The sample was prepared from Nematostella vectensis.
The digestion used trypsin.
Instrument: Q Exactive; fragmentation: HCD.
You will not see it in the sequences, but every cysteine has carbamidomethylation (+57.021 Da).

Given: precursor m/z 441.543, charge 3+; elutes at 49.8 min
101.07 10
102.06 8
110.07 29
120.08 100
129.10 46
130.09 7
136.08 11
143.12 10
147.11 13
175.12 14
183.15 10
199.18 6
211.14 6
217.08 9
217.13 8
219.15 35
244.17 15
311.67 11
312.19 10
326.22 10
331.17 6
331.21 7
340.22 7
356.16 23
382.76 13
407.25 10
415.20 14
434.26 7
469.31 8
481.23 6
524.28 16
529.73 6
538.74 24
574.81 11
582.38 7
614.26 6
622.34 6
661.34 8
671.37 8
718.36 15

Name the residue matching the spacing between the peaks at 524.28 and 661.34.
The gap equals 137.06 and corresponds to histidine (H), which has a residue mass of 137.06.

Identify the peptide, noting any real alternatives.
FVDDQGHSVYR
Confidence: confident

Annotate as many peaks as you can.
120.08 -> Imm-F, 219.15 -> a2, 110.07 -> Imm-H, 538.74 -> y9++, 524.28 -> y4, 718.36 -> y6, 175.12 -> y1, 415.20 -> y7-NH3++, 136.08 -> Imm-Y, 101.07 -> Imm-Q, 661.34 -> y5, 529.73 -> y9-H2O++, 331.17 -> y5++, 481.23 -> y8++

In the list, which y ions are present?
y1, y4, y5, y6, y8 and y9.

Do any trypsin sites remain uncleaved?
It has none.

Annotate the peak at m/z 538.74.
m/z: 538.74 | Ion: y9++ | Description: the last 9 residues (DDQGHSVYR), charge 2+

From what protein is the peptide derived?
DNA replication licensing factor MCM2 (NEMVEDRAFT_v1g191344, A7SMI2), residues 130 to 140.